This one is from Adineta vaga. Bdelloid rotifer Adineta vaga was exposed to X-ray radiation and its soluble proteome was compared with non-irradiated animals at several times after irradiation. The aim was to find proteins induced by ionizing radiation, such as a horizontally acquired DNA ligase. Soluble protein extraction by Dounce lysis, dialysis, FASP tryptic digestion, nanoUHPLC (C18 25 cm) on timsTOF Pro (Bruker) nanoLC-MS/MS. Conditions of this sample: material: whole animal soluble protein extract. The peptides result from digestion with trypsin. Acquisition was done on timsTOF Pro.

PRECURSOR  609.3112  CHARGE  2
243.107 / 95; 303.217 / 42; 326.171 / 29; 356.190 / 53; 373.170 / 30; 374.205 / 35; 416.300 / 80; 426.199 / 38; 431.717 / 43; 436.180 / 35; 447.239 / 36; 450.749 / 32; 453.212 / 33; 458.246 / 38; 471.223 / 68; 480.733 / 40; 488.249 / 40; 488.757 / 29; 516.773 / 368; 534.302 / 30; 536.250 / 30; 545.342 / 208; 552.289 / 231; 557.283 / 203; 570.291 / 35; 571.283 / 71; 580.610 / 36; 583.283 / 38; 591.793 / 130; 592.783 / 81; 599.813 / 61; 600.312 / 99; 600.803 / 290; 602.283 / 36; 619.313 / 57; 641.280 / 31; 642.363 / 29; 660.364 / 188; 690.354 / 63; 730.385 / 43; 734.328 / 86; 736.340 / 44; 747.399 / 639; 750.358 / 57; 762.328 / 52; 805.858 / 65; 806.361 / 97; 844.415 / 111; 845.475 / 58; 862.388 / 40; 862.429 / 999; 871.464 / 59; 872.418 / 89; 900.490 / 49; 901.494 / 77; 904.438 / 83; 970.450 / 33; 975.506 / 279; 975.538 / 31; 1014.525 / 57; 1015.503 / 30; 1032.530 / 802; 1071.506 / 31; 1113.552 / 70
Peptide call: NAGLDSDEIRK
Match confidence: 99%
Close rivals: none
Modifications: none
Chemical formula: C49H84N16O20
Calculated mass: 1216.6048 Da
Mass error: +2.5 ppm
Matched intensity: 69%
Cleavages seen: 10 of 10
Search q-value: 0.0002
Explained peaks: y(7) 862.429, y(9) 1032.530, y(6) 747.399, y(9)^2 516.773, precursor-NH3^2 600.803, y(8) 975.506, y(10)^2 552.289, y(4) 545.342, y(5) 660.364, y(7)-H2O 844.415, precursor-H2O^2 600.312, b(3) 243.107, y(3) 416.300, b(5) 471.223, y(9)-H2O 1014.525, b(4) 356.190, y(7)^2 431.717, y(6)-NH3 730.385, y(2) 303.217, y(6)^2 374.205, b(5)-H2O 453.212, b(10) 1071.506, y(9)-NH3 1015.503, internal GLDS 373.170, b(10)^2 536.250, y(5)-H2O 642.363